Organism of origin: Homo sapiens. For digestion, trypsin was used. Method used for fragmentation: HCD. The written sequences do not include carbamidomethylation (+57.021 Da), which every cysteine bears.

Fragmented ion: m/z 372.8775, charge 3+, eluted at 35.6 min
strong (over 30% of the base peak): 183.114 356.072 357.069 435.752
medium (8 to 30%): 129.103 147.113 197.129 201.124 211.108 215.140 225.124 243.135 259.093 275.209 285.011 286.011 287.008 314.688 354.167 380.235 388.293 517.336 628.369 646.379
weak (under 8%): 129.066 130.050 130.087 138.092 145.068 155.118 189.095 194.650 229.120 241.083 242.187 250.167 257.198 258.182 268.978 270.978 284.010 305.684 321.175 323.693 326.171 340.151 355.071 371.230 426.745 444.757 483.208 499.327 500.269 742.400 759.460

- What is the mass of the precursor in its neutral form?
  Taking the proton mass 1.00728 off the m/z and then multiplying by 3 gives 1115.611 Da.

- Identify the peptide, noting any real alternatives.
  EVELEELKK (99%)

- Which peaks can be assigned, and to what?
  147.113,y1
275.209,y2
388.293,y3
194.650,y3++
517.336,y4
646.379,y5
323.693,y5++
759.460,y6
380.235,y6++
444.757,y7++
229.120,b2
129.103,y1-H2O
130.087,y1-NH3
257.198,y2-H2O
258.182,y2-NH3
499.327,y4-H2O
250.167,y4-H2O++
628.369,y5-H2O
314.688,y5-H2O++
371.230,y6-H2O++
435.752,y7-H2O++
211.108,b2-H2O
340.151,b3-H2O
201.124,a2
500.269,int(EELK)

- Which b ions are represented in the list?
  b2.

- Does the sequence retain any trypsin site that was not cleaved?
  The sequence shows 1: after K8.

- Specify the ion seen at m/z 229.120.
  You are looking at b2 at m/z 229.120, which corresponds to the first 2 residues (EV), charge 1+.

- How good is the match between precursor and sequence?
  The calculated m/z equals 372.8764; accordingly, the error equals +2.9 ppm.